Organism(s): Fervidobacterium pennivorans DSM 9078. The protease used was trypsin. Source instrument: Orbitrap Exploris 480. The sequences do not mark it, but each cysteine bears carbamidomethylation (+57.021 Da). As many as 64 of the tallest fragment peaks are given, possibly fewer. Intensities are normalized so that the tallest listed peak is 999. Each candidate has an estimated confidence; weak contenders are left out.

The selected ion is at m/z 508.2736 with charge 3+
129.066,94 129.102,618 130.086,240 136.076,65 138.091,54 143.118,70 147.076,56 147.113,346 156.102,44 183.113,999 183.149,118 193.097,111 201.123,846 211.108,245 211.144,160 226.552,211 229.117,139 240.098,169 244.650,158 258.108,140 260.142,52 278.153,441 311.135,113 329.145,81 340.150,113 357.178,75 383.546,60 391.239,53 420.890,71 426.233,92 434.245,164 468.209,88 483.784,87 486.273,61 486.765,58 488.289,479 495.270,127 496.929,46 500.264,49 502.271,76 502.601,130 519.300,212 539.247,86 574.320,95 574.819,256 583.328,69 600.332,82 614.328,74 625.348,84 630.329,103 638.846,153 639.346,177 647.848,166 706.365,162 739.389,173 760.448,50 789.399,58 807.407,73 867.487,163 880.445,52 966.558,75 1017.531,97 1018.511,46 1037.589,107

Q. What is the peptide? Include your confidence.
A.
- EVEQAVKNHPIMK (prob. 0.99)

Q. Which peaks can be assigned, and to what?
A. y1 (147.11), y2 (278.15), y3 (391.24), y4 (488.29), y4++ (244.65), y5 (625.35), y6 (739.39), y7 (867.49), y7++ (434.25), y8 (966.56), y8++ (483.78), y9 (1037.59), y9++ (519.30), y10++ (583.33), y11++ (647.85), b2 (229.12), y1-H2O (129.10), y1-NH3 (130.09), y2-H2O (260.14), y10-NH3++ (574.82), y11-H2O++ (638.85), y11-NH3++ (639.35), b2-H2O (211.11), b3-H2O (340.15), b4-H2O (468.21), b5-H2O (539.25), b8-H2O (880.45), b9-NH3 (1018.51), b11-H2O++ (614.33), a2 (201.12), precursor-H2O+++ (502.27), precursor-NH3+++ (502.60), internal PI-CO (183.15), internal PI (211.14), internal EQ-H2O (240.10), internal EQ (258.11), internal EQA-H2O (311.14), internal EQA (329.15), internal VEQ (357.18)

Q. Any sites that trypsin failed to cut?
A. 1, after K7.